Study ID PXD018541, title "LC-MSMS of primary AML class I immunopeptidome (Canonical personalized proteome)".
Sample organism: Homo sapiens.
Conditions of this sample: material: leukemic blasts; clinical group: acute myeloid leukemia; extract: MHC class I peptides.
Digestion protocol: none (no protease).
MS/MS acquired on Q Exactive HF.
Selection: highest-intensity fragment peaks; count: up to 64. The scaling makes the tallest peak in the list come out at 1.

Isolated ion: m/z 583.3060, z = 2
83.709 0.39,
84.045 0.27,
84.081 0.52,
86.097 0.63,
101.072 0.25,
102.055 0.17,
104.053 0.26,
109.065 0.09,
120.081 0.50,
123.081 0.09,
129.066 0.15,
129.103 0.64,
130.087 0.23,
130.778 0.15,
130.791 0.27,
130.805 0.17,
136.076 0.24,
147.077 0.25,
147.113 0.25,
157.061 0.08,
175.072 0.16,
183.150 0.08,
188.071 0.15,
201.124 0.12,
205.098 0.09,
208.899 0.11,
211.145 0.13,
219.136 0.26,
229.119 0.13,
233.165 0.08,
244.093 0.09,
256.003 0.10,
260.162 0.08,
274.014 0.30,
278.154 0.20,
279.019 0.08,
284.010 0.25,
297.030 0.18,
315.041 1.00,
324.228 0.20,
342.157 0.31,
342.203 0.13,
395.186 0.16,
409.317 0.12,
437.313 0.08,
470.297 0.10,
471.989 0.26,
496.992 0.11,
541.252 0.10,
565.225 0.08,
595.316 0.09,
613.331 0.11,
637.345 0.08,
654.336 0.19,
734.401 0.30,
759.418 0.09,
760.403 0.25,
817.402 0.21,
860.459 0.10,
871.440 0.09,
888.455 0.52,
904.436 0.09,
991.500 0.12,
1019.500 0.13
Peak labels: {"y_1 +K": 147.113, "y_2 +M": 278.154, "b_2 +EV": 229.119, "b_5 +RDL": 613.331, "b_6 +F": 760.403, "b_7 +Q": 888.455, "b_8 +M": 1019.500, "y_1-H2O": 129.103, "y_1-NH3": 130.087, "b_5-H2O": 595.316, "b_7-NH3": 871.440, "a_1": 102.055, "a_2": 201.124, "a_7": 860.459, "a_8": 991.500, "E-H2O immonium": 84.045, "K-NH3 immonium": 84.081, "L/I immonium": 86.097, "Q immonium": 101.072, "M immonium": 104.053, "F immonium": 120.081}
Likeliest peptide: EVRDLFQMK
Match confidence: 99%
Molecular formula: C51H84N14O15S
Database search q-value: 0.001
Organism: Homo sapiens
Measured neutral mass: 1164.597 Da
Order taken from the database: E1-V2, R3-L5